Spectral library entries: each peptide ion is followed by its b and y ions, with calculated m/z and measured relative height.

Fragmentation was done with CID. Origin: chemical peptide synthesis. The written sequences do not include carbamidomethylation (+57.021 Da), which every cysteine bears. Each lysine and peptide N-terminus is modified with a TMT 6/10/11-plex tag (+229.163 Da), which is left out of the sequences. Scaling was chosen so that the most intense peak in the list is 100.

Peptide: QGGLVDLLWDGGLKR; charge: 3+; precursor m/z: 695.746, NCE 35
(351.745,1.0) [y4 2+]
(358.229,9.0) [b1]
(380.256,77.0) [y5 2+]
(415.250,3.0) [b2]
(437.769,2.0) [y6 2+]
(472.272,6.0) [b3]
(530.809,8.0) [y7 2+]
(532.377,2.0) [y2]
(585.356,14.0) [b4]
(587.351,8.0) [y8 2+]
(643.893,100.0) [y9 2+]
(645.461,8.0) [y3]
(684.424,13.0) [b5]
(701.406,2.0) [y10 2+]
(702.482,2.0) [y4]
(750.940,3.0) [y11 2+]
(759.504,15.0) [y5]
(799.451,56.0) [b6]
(807.482,2.0) [y12 2+]
(835.993,8.0) [y13 2+]
(864.504,31.0) [y14 2+]
(874.531,6.0) [y6]
(912.535,14.0) [b7]
(956.059,13.0) [b14 2+]
(1025.619,13.0) [b8]
(1060.610,7.0) [y7]
(1173.694,2.0) [y8]
(1286.778,1.0) [y9]
(1326.725,33.0) [b10]
(1401.805,1.0) [y10]

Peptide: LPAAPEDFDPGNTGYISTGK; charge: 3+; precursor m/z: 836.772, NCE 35
(343.254,20.0) [b1]
(376.276,26.7) [y1]
(433.297,33.3) [y2]
(477.777,6.7) [y7 2+]
(511.344,13.3) [b3]
(534.345,26.7) [y3]
(582.381,33.3) [b4]
(585.322,20.0) [y9 2+]
(621.377,80.0) [y4]
(662.359,100.0) [y11 2+]
(719.872,20.0) [y12 2+]
(734.461,46.7) [y5]
(793.407,26.7) [y13 2+]
(808.477,20.0) [b6]
(897.524,6.7) [y6]
(923.504,6.7) [b7]
(954.546,26.7) [y7]
(963.968,13.3) [y16 2+]
(999.486,6.7) [y17 2+]
(1055.593,13.3) [y8]
(1070.572,20.0) [b8]
(1083.531,6.7) [y19 2+]
(1169.636,6.7) [y9]
(1185.599,80.0) [b9]

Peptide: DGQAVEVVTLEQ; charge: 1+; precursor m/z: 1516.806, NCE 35
(530.277,13.0) [b3]
(601.314,20.0) [b4]
(700.383,31.0) [b5]
(829.425,70.0) [b6]
(928.494,86.0) [b7]
(1027.562,100.0) [b8]
(1128.610,44.0) [b9]
(1172.616,2.0) [y11]
(1241.694,24.0) [b10]
(1370.736,98.0) [b11]

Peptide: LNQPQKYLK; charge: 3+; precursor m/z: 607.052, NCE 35
(188.642,2.0) [y1 2+]
(343.254,21.0) [b1]
(376.276,42.0) [y1]
(457.297,22.0) [b2]
(489.360,24.0) [y2]
(505.344,20.0) [y4 2+]
(569.373,7.0) [y5 2+]
(584.366,56.0) [b6 2+]
(585.356,60.0) [b3]
(617.900,100.0) [y6 2+]
(652.423,51.0) [y3]
(665.898,44.0) [b7 2+]
(682.409,15.0) [b4]
(722.440,42.0) [b8 2+]
(738.951,93.0) [y8 2+]
(810.467,8.0) [b5]
(1009.681,6.0) [y4]
(1137.740,1.0) [y5]
(1167.725,1.0) [b6]
(1234.792,7.0) [y6]

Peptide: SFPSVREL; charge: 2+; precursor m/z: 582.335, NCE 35
(317.202,26.9) [b1]
(417.246,3.8) [y3]
(452.266,92.3) [b6 2+]
(464.271,57.7) [b2]
(516.314,92.3) [y4]
(561.323,100.0) [b3]
(603.346,3.8) [y5]
(648.355,42.3) [b4]
(700.399,73.1) [y6]
(747.424,46.1) [b5]
(847.467,38.5) [y7]

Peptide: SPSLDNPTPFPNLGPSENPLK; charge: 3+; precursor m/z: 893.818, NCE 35
(317.202,1.0) [b1]
(376.276,9.0) [y1]
(489.360,2.0) [y2]
(501.287,1.0) [b3]
(507.295,8.0) [y7 2+]
(535.806,8.0) [y8 2+]
(586.413,22.0) [y3]
(592.348,4.0) [y9 2+]
(614.371,2.0) [b4]
(697.896,41.0) [y11 2+]
(700.456,12.0) [y4]
(729.398,8.0) [b5]
(819.956,100.0) [y13 2+]
(829.498,4.0) [y5]
(843.441,34.0) [b6]
(870.480,2.0) [y14 2+]
(916.530,3.0) [y6]
(919.006,16.0) [y15 2+]
(976.028,5.0) [y16 2+]
(1013.583,15.0) [y7]
(1033.541,2.0) [y17 2+]
(1041.541,55.0) [b8]
(1070.604,23.0) [y8]
(1182.126,1.0) [y20 2+]
(1183.688,3.0) [y9]
(1285.663,27.0) [b10]
(1394.784,6.0) [y11]
(1496.758,2.0) [b12]
(1609.842,4.0) [b13]
(1638.905,3.0) [y13]
(1666.864,3.0) [b14]

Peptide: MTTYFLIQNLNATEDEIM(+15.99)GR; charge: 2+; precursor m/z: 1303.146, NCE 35
(563.306,16.7) [b3]
(621.302,16.7) [y5]
(726.369,41.7) [b4]
(736.329,8.3) [y6]
(865.372,8.3) [y7]
(873.438,83.3) [b5]
(966.420,16.7) [y8]
(986.522,100.0) [b6]
(1037.457,25.0) [y9]
(1072.520,16.7) [y18 2+]
(1099.606,83.3) [b7]
(1151.500,33.3) [y10]
(1227.665,50.0) [b8]
(1264.584,41.7) [y11]
(1341.707,16.7) [b9]
(1378.627,16.7) [y12]
(1454.792,25.0) [b10]
(1506.685,25.0) [y13]
(1568.834,16.7) [b11]
(1619.769,25.0) [y14]
(1639.872,16.7) [b12]
(1732.853,8.3) [y15]
(1879.922,8.3) [y16]
(1984.989,16.7) [b15]

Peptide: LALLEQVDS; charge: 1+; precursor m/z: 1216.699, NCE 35
(343.254,3.0) [b1]
(414.291,17.0) [b2]
(527.375,33.0) [b3]
(640.460,33.0) [b4]
(769.502,58.0) [b5]
(897.561,94.0) [b6]
(996.629,72.0) [b7]
(1111.656,100.0) [b8]

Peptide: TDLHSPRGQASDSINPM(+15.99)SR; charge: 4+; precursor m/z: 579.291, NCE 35
(253.623,12.0) [y4 2+]
(262.151,5.0) [y2]
(310.645,11.0) [y5 2+]
(348.698,7.0) [b4 2+]
(365.203,1.0) [b8 3+]
(367.187,4.0) [y6 2+]
(392.214,7.0) [b5 2+]
(409.186,6.0) [y3]
(410.703,3.0) [y7 2+]
(431.568,2.0) [b10 3+]
(440.740,1.0) [b6 2+]
(446.245,54.0) [b2]
(460.579,11.0) [b11 3+]
(468.216,2.0) [y8 2+]
(478.897,1.0) [y13 3+]
(498.921,24.0) [b12 3+]
(506.239,78.0) [y4]
(511.248,3.0) [y14 3+]
(511.732,4.0) [y9 2+]
(518.790,4.0) [b7 2+]
(527.932,40.0) [b13 3+]
(540.258,5.0) [y15 3+]
(547.251,12.0) [y10 2+]
(559.329,67.0) [b3]
(565.627,24.0) [b14 3+]
(603.641,97.0) [b15 3+]
(611.331,8.0) [b9 2+]
(620.282,73.0) [y5]
(623.639,100.0) [y17 3+]
(635.992,1.0) [b16 3+]
(639.791,2.0) [y12 2+]
(646.849,8.0) [b10 2+]
(661.982,8.0) [y18 3+]
(685.004,4.0) [b17 3+]
(690.365,7.0) [b11 2+]
(696.388,2.0) [b4]
(714.015,3.0) [b18 3+]
(733.366,6.0) [y6]
(747.879,21.0) [b12 2+]
(766.368,9.0) [y14 2+]
(783.420,20.0) [b5]
(791.395,65.0) [b13 2+]
(809.884,11.0) [y15 2+]
(820.398,5.0) [y7]
(847.937,36.0) [b14 2+]
(904.958,14.0) [b15 2+]
(935.425,3.0) [y8]

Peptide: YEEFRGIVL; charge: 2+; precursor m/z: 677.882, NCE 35
(231.170,7.0) [y2]
(344.254,5.0) [y3]
(393.234,12.0) [b1]
(401.276,3.0) [y4]
(417.248,1.0) [y7 2+]
(477.748,36.0) [b5 2+]
(506.258,21.0) [b6 2+]
(522.276,40.0) [b2]
(557.377,4.0) [y5]
(562.801,58.0) [b7 2+]
(612.335,73.0) [b8 2+]
(651.319,88.0) [b3]
(704.445,100.0) [y6]
(798.387,18.0) [b4]
(833.488,30.0) [y7]
(954.488,2.0) [b5]
(962.531,29.0) [y8]
(1011.510,4.0) [b6]
(1124.594,10.0) [b7]
(1223.662,2.0) [b8]

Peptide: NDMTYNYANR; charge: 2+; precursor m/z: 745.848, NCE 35
(289.162,3.0) [y2]
(344.213,20.0) [b1]
(360.199,5.0) [y3]
(451.212,1.0) [y7 2+]
(459.240,100.0) [b2]
(516.732,2.0) [y8 2+]
(523.262,9.0) [y4]
(574.245,4.0) [y9 2+]
(590.281,21.0) [b3]
(637.305,22.0) [y5]
(691.328,28.0) [b4]
(800.369,17.0) [y6]
(854.392,17.0) [b5]
(901.416,24.0) [y7]
(968.435,33.0) [b6]
(1032.457,95.0) [y8]
(1131.498,21.0) [b7]
(1147.484,22.0) [y9]
(1202.535,20.0) [b8]
(1316.578,22.0) [b9]